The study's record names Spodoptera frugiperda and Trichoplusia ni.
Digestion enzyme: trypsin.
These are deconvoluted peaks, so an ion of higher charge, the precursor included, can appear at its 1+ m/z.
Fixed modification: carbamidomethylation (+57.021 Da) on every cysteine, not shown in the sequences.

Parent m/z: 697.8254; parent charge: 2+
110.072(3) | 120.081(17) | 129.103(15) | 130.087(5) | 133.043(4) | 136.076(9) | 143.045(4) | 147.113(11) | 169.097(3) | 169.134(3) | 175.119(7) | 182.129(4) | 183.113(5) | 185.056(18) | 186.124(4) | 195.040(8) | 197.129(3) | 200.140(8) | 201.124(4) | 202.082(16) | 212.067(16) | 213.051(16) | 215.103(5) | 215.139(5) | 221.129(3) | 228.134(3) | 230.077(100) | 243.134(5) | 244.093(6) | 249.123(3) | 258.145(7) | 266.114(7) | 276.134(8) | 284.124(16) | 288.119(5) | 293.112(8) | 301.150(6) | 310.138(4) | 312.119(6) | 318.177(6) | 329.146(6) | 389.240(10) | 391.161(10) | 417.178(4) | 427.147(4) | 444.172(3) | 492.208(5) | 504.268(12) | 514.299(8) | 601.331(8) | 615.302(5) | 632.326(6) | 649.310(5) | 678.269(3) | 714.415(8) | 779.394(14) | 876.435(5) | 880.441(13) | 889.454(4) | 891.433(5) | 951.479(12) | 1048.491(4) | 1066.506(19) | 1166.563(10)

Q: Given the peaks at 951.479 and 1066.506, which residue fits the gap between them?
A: The residue mass of aspartate (D) is 115.027, which matches the gap of 115.027.

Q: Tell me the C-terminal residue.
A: Lysine (K)

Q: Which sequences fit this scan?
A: DNVDATFQDLEK, 0.99

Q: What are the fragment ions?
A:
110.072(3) ? | 120.081(17) imm. F | 129.103(15) y1-H2O | 130.087(5) y1-NH3 | 133.043(4) ? | 136.076(9) ? | 143.045(4) ? | 147.113(11) y1 | 169.097(3) ? | 169.134(3) ? | 175.119(7) ? | 182.129(4) ? | 183.113(5) ? | 185.056(18) ? | 186.124(4) ? | 195.040(8) ? | 197.129(3) ? | 200.140(8) ? | 201.124(4) ? | 202.082(16) a2 | 212.067(16) b2-H2O | 213.051(16) b2-NH3 | 215.103(5) VD internal | 215.139(5) LE-CO internal | 221.129(3) TF-CO internal | 228.134(3) ? | 230.077(100) b2 | 243.134(5) LE internal | 244.093(6) QD internal | 249.123(3) TF internal | 258.145(7) y2-H2O | 266.114(7) ? | 276.134(8) FQ internal | 284.124(16) ? | 288.119(5) DAT internal | 293.112(8) ? | 301.150(6) a3 | 310.138(4) ? | 312.119(6) b3-NH3 | 318.177(6) ? | 329.146(6) b3 | 389.240(10) y3 | 391.161(10) FQD internal | 417.178(4) ? | 427.147(4) b4-NH3 | 444.172(3) b4 | 492.208(5) TFQD internal | 504.268(12) y4 | 514.299(8) ? | 601.331(8) ? | 615.302(5) y5-NH3 | 632.326(6) y5 | 649.310(5) ? | 678.269(3) ? | 714.415(8) ? | 779.394(14) y6 | 876.435(5) ? | 880.441(13) y7 | 889.454(4) ? | 891.433(5) ? | 951.479(12) y8 | 1048.491(4) y9-H2O | 1066.506(19) y9 | 1166.563(10) ?

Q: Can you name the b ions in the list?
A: b2, b3 and b4.

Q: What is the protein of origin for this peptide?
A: DNA helicase (LOC118273940, A0A2H1W000, Spodoptera frugiperda), residues 250 to 261 (other genes whose proteins hold it: 1).